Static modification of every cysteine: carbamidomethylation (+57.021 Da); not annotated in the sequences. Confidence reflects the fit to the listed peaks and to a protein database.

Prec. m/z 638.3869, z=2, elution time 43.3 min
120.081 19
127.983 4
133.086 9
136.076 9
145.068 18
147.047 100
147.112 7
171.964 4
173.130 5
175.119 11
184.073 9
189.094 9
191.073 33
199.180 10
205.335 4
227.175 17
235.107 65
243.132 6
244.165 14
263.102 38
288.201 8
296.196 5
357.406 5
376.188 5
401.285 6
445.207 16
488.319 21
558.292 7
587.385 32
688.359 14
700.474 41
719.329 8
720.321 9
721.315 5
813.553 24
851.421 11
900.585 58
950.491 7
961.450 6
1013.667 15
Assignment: DFLSLIVSILR
Probability: 99%
Close rivals: none found
Mods: none
Calculated mass: 1274.7598 Da
Precursor error: -0.5 ppm
Bonds covered: 9 of 10
Protein match: Prolactin (PRL, P01236)
Neutral mass: 1274.759 Da
Order not fixed by the main ion series: D1-F2
Identified fragments: 175.119 y_1 | 288.201 y_2 | 401.285 y_3 | 488.319 y_4 | 587.385 y_5 | 700.474 y_6 | 813.553 y_7 | 900.585 y_8 | 1013.667 y_9 | 263.102 b_2 | 376.188 b_3 | 445.207 b_4-H2O | 558.292 b_5-H2O | 235.107 a_2 | 199.180 int LI-CO | 227.175 int LI | 120.081 imm F

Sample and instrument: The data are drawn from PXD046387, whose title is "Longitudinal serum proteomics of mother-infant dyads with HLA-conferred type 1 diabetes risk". The sample was taken from Homo sapiens. enzyme=trypsin. Instrument: Q Exactive HF; fragmentation: HCD.